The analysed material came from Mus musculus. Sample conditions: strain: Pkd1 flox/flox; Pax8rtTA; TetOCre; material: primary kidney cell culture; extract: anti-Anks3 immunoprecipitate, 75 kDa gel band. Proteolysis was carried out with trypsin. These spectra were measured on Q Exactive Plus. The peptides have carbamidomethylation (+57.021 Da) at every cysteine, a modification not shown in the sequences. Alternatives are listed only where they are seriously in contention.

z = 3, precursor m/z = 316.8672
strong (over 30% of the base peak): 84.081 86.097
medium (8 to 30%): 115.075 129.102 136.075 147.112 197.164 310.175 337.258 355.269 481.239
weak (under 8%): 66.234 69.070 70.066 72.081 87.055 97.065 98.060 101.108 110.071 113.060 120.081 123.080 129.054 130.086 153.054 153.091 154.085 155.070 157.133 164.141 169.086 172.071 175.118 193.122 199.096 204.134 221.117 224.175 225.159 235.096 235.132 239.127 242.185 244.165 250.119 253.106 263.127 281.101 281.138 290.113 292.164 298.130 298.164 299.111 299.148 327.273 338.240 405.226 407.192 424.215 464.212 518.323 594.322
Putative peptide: KLILGNYK [very strong]
PTMs: none
Formula: C45H77N11O11
Precursor error: -0.7 ppm
Matched intensity: 72%
Precursor neutral mass: 947.580 Da
Order taken from the database: K1-L2
Explained peaks: imm K-17 84.081, imm L/I 86.097, imm N 87.055, a1 101.108, y1-18 129.102, y1-17 130.086, imm Y 136.075, y1 147.112, int GN 172.071, b2-18 224.175, b2-17 225.159, b2 242.185, y2-18 292.164, y2 310.175, a3 327.273, b3-18 337.258, b3-17 338.240, b3 355.269, y3-17 407.192, y3 424.215, y4-17 464.212, y4 481.239, y5 594.322